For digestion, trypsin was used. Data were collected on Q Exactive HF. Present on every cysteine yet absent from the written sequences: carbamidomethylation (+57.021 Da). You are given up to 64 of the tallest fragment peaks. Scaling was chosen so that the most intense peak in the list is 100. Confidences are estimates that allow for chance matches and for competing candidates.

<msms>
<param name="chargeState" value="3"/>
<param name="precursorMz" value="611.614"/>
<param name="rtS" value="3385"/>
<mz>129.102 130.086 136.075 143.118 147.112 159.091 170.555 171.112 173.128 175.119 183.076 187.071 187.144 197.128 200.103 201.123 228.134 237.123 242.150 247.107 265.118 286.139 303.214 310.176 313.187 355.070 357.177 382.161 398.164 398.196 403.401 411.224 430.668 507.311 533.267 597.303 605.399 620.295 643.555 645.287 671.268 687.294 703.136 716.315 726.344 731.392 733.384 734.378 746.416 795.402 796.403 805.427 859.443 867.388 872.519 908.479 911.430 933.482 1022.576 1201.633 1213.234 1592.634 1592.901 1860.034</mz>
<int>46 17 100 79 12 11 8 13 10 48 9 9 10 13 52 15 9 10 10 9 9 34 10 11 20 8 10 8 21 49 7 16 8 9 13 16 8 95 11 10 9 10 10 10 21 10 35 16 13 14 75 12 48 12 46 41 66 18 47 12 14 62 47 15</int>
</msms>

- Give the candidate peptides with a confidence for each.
  AVDALSDSYGQEWTYK (0.99)

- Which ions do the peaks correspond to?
  147.112 (y1), 310.176 (y2), 411.224 (y3), 597.303 (y4), 726.344 (y5), 911.430 (y7), 171.112 (b2), 286.139 (b3), 357.177 (b4), 129.102 (y1-H2O), 130.086 (y1-NH3), 143.118 (a2), 136.075 (immonium Y), 159.091 (immonium W)

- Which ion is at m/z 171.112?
  Assignment for m/z 171.112: b2, i.e. the first 2 residues (AV), charge 1+.